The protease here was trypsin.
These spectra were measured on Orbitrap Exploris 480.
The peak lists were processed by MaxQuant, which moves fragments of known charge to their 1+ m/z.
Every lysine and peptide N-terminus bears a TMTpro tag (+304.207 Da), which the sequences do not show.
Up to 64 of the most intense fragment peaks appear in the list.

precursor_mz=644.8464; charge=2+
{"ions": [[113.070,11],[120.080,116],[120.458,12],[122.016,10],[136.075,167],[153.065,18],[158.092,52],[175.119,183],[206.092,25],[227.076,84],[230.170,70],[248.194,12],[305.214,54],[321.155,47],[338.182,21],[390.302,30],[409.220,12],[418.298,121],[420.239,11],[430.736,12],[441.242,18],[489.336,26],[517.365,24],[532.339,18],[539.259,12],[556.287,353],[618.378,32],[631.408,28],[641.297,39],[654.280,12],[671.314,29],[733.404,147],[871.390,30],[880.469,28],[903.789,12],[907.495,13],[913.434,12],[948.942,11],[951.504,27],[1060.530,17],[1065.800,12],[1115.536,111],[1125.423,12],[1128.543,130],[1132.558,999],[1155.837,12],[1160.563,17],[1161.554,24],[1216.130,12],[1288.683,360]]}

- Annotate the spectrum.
  175.119 -> y1 +R, 338.182 -> y2 +Y, 409.220 -> y3 +A, 556.287 -> y4 +F, 671.314 -> y5 +D, 871.390 -> y7 +AE, 418.298 -> b1 +L, 489.336 -> b2 +A, 618.378 -> b3 +E, 733.404 -> b4 +D, 880.469 -> b5 +F, 951.504 -> b6 +A, 158.092 -> y1-NH3, 321.155 -> y2-NH3, 539.259 -> y4-NH3, 390.302 -> a1, 1288.683 -> prec, 120.080 -> imm(F), 136.075 -> imm(Y), 305.214 -> tag ion

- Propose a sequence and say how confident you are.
  LAEDFAYR
P(correct): 99%
Close rivals: none close

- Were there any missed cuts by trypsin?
  No, none.

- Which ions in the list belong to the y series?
  y1, y2, y3, y4, y5 and y7.

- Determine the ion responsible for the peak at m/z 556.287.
  The peak at m/z 556.287 comes from y4, that is, the last 4 residues (FAYR), charge 1+.

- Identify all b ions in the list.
  b1, b2, b3, b4, b5 and b6.